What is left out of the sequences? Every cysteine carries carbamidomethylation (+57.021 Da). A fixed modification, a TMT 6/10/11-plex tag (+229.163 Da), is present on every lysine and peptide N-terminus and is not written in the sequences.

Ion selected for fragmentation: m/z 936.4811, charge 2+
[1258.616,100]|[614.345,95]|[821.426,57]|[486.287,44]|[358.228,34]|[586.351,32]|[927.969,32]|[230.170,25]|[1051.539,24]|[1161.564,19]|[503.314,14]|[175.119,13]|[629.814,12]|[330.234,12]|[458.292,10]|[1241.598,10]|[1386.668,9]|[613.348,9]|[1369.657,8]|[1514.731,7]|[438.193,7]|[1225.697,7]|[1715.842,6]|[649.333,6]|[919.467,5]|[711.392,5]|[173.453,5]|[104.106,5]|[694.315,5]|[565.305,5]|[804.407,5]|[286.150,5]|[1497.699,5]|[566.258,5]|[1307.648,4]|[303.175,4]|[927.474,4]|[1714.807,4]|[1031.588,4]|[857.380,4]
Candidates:
1. QQQPPQDQQYVQR (99%)
Modifications: only the fixed ones; Precursor mass error: -0.6 ppm; Bond coverage: 8 of 12; Protein: DEAD-box ATP-dependent RNA helicase 12 (RH12, Q9M2E0); Location: 30-42; Precursor neutral mass: 1870.948 Da; Residues the ladder does not order: P5-D7, Y10-V11
Marked peaks: y1 175.119 | y2 303.175 | y4 565.305 | y6 821.426 | y9 1161.564 | y10 1258.616 | y10(2+) 629.814 | y11 1386.668 | y12 1514.731 | b1 358.228 | b2 486.287 | b3 614.345 | b4 711.392 | b7 1051.539 | b9 1307.648 | y2-17 286.150 | y6-17 804.407 | y10-17 1241.598 | y11-17 1369.657 | y12-17 1497.699 | a1 330.234 | a2 458.292 | a3 586.351 | parent-18(2+) 927.474 | parent-17(2+) 927.969 | int. PPQDQ 566.258 | int. PPQDQQ 694.315 | whole tag 230.170

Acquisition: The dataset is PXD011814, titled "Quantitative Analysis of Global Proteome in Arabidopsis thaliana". Sample from Arabidopsis thaliana. The sample: material: seedling. Proteins were subjected to digestion with trypsin. Mass spectrometer Q Exactive, fragmentation HCD.